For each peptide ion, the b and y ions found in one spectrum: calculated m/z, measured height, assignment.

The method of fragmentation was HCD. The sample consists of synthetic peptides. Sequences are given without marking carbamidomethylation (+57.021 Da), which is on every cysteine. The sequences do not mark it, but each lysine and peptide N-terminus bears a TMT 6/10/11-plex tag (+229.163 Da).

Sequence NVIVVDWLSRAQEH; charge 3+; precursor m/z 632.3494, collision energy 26
1141.538 7% = y9
1026.512 7% = y8
870.486 91% = b13^2
869.529 45% = b6
840.432 16% = y7
805.964 21% = b12^2
754.502 7% = b5
741.935 9% = b11^2
727.348 29% = y6
706.417 7% = b10^2
655.434 33% = b4
640.316 5% = y5
620.807 7% = y10^2
571.273 5% = y9^2
556.366 24% = b3
513.759 42% = y8^2
484.215 5% = y4
443.282 13% = b2
420.720 5% = y7^2
364.178 3% = y6^2
285.119 14% = y2
156.077 100% = y1

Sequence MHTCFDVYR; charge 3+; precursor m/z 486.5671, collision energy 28
960.424 13% = y7
859.377 52% = y6
699.346 100% = y5
599.317 16% = b3
560.759 5% = b7^2
552.278 66% = y4
511.225 45% = b6^2
498.270 89% = b2
480.716 18% = y7^2
453.712 5% = b5^2
437.251 45% = y3
430.192 18% = y6^2
380.178 32% = b4^2
361.211 35% = b1
338.182 14% = y2
300.162 32% = b3^2
249.638 33% = b2^2
175.119 23% = y1

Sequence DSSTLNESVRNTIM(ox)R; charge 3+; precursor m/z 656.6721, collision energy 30
976.478 29% = b7
897.449 43% = b14^2
847.436 14% = b6
823.931 71% = b13^2
812.410 14% = y14^2
767.389 43% = b12^2
733.393 43% = b5
725.378 29% = y12^2
716.865 29% = b11^2
659.844 29% = b10^2
650.329 43% = y5
620.309 86% = b4
496.769 43% = y8^2
345.197 43% = b1
175.119 100% = y1

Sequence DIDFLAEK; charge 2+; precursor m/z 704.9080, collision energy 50
904.498 2% = b6
836.508 2% = y5
833.461 5% = b5
720.377 16% = b4
689.440 3% = y4
576.355 9% = y3
573.308 91% = b3
505.318 9% = y2
458.281 12% = b2
376.276 20% = y1
345.197 100% = b1

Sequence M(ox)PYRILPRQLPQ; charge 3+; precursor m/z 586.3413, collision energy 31
964.594 11% = y8
851.510 6% = y7
793.423 2% = b4
757.447 2% = b10^2
738.426 19% = y6
690.909 22% = y11^2
641.373 2% = y5
636.876 5% = b8^2
560.851 3% = y9^2
510.299 6% = b6^2
453.757 2% = b5^2
426.259 2% = y7^2
397.215 17% = b4^2
377.206 9% = b1
369.716 2% = y6^2
357.213 4% = y3
244.129 100% = y2
147.076 11% = y1

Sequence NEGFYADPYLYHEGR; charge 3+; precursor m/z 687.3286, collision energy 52
1034.505 1% = y8
1026.473 4% = b7
937.453 2% = y7
911.446 2% = b6
840.409 6% = b5
774.389 6% = y6
677.346 42% = b4
661.305 12% = y5
530.277 100% = b3
498.242 15% = y4
473.256 59% = b2
361.183 16% = y3
344.213 48% = b1
249.625 7% = y4^2
232.140 40% = y2
181.095 2% = y3^2
175.119 24% = y1

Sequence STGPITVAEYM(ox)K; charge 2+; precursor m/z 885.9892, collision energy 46
1085.604 11% = b9
956.561 21% = b8
885.524 25% = b7
786.456 65% = b6
685.408 60% = b5
572.324 21% = b4
523.311 2% = y2
475.271 100% = b3
418.250 60% = b2
376.276 55% = y1
317.202 84% = b1

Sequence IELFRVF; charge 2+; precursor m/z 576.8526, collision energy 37
810.451 29% = y6
732.449 28% = b4
681.408 24% = y5
585.381 70% = b3
568.324 8% = y4
494.313 10% = b6^2
472.297 48% = b2
444.779 100% = b5^2
421.256 5% = y3
343.254 20% = b1
265.155 12% = y2
166.086 17% = y1

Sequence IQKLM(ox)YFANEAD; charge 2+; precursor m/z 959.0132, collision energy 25
1446.714 3% = y10
1398.822 4% = b7
1251.754 4% = b6
1088.690 7% = b5
976.372 3% = y8
941.655 11% = b4
892.495 93% = b11^2
856.976 100% = b10^2
829.336 4% = y7
828.571 7% = b3
792.455 40% = b9^2
735.433 41% = b8^2
699.915 38% = b7^2
666.273 6% = y6
626.380 21% = b6^2
519.205 5% = y5
471.313 12% = b2
448.167 6% = y4
343.254 23% = b1
334.124 2% = y3

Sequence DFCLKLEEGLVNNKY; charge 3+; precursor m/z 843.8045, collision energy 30
1165.641 27% = y8
1093.108 30% = y14^2
1036.599 40% = y7
1019.574 15% = y13^2
939.559 14% = y12^2
939.016 19% = b12^2
883.017 38% = y11^2
881.994 68% = b11^2
866.493 38% = y5
832.460 83% = b10^2
775.918 62% = b9^2
767.425 64% = y4
747.407 90% = b8^2
682.886 100% = b7^2
653.382 24% = y3
618.365 31% = b6^2
561.823 30% = b5^2
539.339 14% = y2
345.197 42% = b1

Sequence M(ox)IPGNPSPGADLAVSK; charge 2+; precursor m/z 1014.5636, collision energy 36
1651.922 3% = y15
1538.838 53% = y14
1441.785 6% = y13
1384.763 8% = y12
1282.630 3% = b11
1270.720 64% = y11
1173.668 13% = y10
1086.636 100% = y9
989.583 9% = y8
942.492 10% = b7
932.561 6% = y7
861.524 18% = y6
826.464 6% = y15^2
769.922 14% = y14^2
758.407 26% = b5
746.497 53% = y5
644.364 3% = b4
635.864 4% = y11^2
633.413 24% = y4
587.342 2% = b3
562.376 31% = y3
543.821 6% = y9^2
490.290 42% = b2
463.308 58% = y2
377.206 74% = b1
376.276 24% = y1

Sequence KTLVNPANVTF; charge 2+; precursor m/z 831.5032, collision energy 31
1395.872 1% = b9
1296.804 5% = b8
1182.761 5% = b7
1014.671 22% = b5
900.628 10% = b4
801.560 5% = b3
748.964 12% = b10^2
698.440 39% = b9^2
688.476 2% = b2
648.906 100% = b8^2
591.884 39% = b7^2
587.428 3% = b1
556.366 8% = b6^2
507.839 28% = b5^2
267.134 4% = y2
166.086 1% = y1

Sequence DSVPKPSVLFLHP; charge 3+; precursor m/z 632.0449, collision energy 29
890.032 6% = b12^2
821.503 100% = b11^2
775.469 1% = y12^2
764.961 63% = b10^2
691.426 29% = b9^2
634.884 15% = b8^2
626.366 2% = y5
585.350 1% = b7^2
531.298 4% = b3
493.308 10% = b5^2
366.214 1% = y3
345.197 1% = b1
253.130 11% = y2
116.071 6% = y1